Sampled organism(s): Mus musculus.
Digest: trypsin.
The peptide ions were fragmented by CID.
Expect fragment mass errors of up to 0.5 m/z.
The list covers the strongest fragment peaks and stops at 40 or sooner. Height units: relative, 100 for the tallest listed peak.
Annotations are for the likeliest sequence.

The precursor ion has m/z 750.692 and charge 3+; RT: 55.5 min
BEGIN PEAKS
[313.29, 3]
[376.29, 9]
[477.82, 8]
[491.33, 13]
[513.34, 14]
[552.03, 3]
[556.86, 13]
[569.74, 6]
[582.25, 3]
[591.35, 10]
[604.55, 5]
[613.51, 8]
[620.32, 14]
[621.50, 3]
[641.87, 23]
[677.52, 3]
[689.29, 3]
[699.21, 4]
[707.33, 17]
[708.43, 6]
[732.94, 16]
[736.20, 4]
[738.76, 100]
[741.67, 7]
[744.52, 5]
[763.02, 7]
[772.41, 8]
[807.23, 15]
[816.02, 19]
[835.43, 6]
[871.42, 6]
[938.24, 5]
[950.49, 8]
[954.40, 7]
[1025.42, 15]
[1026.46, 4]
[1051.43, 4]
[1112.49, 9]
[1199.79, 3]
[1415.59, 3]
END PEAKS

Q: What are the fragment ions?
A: 376.29 y1+ +K[TMT6plex]; 491.33 y2+ +D; 620.32 y3+ +E; 707.33 y4+ +S; 835.43 y5+ +Q; 950.49 y6+ +D; 1051.43 y7+ +T; 569.74 y8++ +S; 613.51 y9++ +S; 736.20 b5+; 954.40 b7+ +AF; 477.82 b7++; 1025.42 b8+ +A; 513.34 b8++; 1112.49 b9+ +S; 556.86 b9++; 1415.59 b12+ +STD; 772.41 b13++ +Q; 816.02 b14++ +S; 689.29 y4-H2O+; 591.35 b10-H2O++; 641.87 b11-H2O++; 699.21 b12-H2O++; 871.42 b15-H2O++; 807.23 b6+ or b14-H2O++; 621.50 y3+ M+1; 1026.46 b8+ M+1

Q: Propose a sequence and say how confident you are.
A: [TMT6plex]-STGTC[Carbamidomethyl]AFASSTDQSEDK[TMT6plex] 99%

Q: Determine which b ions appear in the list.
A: b5, b7, b8, b9, b12, b13 and b14.

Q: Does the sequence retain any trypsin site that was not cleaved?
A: None were missed.

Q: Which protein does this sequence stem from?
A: BTB/POZ domain-containing protein KCTD12 (Kctd12, Q6WVG3), residues 298 to 314.

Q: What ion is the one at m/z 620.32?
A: The peak at m/z 620.32 is the ion y3+, which here means the last 3 residues (EDK), charge 1+.